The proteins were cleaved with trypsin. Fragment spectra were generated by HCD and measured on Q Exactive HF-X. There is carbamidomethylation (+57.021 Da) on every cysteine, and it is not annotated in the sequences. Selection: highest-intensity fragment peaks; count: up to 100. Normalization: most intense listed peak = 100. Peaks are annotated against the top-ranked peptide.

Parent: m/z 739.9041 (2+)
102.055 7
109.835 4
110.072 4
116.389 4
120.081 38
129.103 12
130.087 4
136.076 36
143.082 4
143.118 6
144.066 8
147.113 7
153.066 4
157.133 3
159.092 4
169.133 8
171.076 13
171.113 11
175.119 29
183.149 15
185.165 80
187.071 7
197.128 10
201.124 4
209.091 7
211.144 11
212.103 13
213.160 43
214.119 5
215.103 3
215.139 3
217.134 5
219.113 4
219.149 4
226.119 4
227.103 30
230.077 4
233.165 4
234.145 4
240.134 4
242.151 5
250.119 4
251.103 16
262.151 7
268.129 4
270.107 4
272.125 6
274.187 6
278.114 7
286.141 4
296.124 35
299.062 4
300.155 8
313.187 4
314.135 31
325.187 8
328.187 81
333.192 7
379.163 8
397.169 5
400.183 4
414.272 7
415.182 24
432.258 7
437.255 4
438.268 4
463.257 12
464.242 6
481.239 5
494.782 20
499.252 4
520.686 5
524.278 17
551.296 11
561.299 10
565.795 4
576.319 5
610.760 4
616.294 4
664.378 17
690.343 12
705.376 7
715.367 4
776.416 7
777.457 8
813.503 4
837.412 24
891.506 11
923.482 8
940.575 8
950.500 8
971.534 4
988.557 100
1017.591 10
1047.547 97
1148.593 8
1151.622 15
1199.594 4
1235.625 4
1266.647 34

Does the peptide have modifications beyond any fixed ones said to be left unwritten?
No, none.

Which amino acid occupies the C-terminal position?
R, that is, arginine.

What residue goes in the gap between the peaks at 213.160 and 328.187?
The spacing comes out at 115.027. That corresponds to aspartate (D), residue mass 115.027.

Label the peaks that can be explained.
136.076 -> immonium Y | 175.119 -> y1 | 185.165 -> a2 | 213.160 -> b2 | 274.187 -> y2 | 325.187 -> internal PNI | 328.187 -> b3 | 437.255 -> y3 | 438.268 -> internal PNIL | 494.782 -> y8²⁺ | 551.296 -> y4 | 576.319 -> y9²⁺ | 664.378 -> y5 | 777.457 -> y6 | 891.506 -> y7 | 971.534 -> y8-NH3 | 988.557 -> y8 | 1151.622 -> y9 | 1266.647 -> y10

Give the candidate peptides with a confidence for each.
LVDYPNILNYVR - very strong